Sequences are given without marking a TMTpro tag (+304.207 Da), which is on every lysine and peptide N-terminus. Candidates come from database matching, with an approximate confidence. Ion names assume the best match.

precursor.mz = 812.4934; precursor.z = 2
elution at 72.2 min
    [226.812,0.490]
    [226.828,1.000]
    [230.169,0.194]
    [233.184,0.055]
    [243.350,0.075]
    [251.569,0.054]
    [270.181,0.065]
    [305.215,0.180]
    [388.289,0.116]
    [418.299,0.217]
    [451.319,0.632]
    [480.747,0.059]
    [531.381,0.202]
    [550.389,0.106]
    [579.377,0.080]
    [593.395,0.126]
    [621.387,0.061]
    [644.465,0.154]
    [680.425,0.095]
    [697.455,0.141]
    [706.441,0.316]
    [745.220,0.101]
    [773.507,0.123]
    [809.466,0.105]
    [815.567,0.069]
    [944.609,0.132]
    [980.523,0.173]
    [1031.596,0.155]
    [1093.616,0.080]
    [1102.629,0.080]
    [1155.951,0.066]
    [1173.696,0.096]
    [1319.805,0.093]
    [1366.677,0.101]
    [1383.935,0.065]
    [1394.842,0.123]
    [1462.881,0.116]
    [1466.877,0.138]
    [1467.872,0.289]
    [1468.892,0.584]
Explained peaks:
  451.319 y1
  593.395 y3
  980.523 y6
  1093.616 y7
  418.299 b1
  531.381 b2
  644.465 b3
  773.507 b4
  1031.596 b6
  1102.629 b7
  305.215 whole tag
Top candidate: LLIEEEAAK [0.99]
PTMs: only the fixed ones
Formula: C61[13C]14H128N12[15N]4O22
Error: -1.1 ppm
Matched intensity: 30%
Bonds covered: 7 of 8
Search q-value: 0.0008
Neutral mass: 1622.972 Da

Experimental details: The enzyme used for digestion was trypsin. Spectrometer: Orbitrap Fusion Lumos.